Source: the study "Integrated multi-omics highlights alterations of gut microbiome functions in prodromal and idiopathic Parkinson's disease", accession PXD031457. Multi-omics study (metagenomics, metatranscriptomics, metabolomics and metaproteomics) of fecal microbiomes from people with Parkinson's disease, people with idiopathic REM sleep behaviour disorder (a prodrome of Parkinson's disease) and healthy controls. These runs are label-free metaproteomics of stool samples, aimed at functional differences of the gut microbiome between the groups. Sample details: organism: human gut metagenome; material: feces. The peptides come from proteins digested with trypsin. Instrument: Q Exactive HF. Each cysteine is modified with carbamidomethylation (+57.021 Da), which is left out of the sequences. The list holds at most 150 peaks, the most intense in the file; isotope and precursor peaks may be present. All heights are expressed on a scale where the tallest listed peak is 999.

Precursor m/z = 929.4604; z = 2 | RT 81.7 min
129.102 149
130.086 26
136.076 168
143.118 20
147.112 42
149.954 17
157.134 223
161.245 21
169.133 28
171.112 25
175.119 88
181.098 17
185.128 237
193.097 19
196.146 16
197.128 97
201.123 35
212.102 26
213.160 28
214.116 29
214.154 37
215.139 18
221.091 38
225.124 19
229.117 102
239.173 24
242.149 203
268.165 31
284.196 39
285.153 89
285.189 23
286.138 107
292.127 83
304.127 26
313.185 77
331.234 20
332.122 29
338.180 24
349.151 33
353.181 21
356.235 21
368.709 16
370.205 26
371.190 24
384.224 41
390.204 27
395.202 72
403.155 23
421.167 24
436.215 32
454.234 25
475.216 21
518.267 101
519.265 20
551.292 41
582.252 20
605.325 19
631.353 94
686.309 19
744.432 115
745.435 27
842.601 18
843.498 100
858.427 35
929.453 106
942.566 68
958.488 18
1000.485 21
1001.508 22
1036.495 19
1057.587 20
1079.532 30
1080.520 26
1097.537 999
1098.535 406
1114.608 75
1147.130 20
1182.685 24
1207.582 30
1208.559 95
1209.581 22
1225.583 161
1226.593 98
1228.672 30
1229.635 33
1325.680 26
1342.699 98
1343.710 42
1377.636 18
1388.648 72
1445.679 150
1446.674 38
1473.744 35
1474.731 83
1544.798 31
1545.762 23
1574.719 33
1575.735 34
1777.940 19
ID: AIVEGYQPSTNFGVGYR [secure]
Elemental formula: C84H124N22O26 | Monoisotopic mass: 1856.9057 Da | Precursor error: +0.3 ppm | Bond coverage: 11 of 16 | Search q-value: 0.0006 | Measured neutral mass: 1856.906 Da
Identified fragments:
1097.537 → y10+
1098.535 → y10+ isotope
185.128 → b2+
157.134 → a2+
136.076 → Imm-Y
1225.583 → y11+
1445.679 → y13+
286.138 → VEG internal
929.453 → p++
229.117 → VE internal
1226.593 → y11+ isotope
1208.559 → y11-NH3+
175.119 → y1+
292.127 → YQ internal
1388.648 → y12+
395.202 → y3+
551.292 → y5+
284.196 → b3+
1446.674 → y13+ isotope
221.091 → GY internal
858.427 → b8+
201.123 → VE-CO internal
1575.735 → y14+ isotope
1574.719 → y14+
349.151 → GYQ internal
1079.532 → y10-H2O+
1207.582 → y11-H2O+
214.116 → GVG internal
213.160 → IV internal
1080.520 → y10-NH3+
338.180 → y2+
1209.581 → y11-NH3+ isotope
1000.485 → y9+
193.097 → GY-CO internal
686.309 → y12-NH3++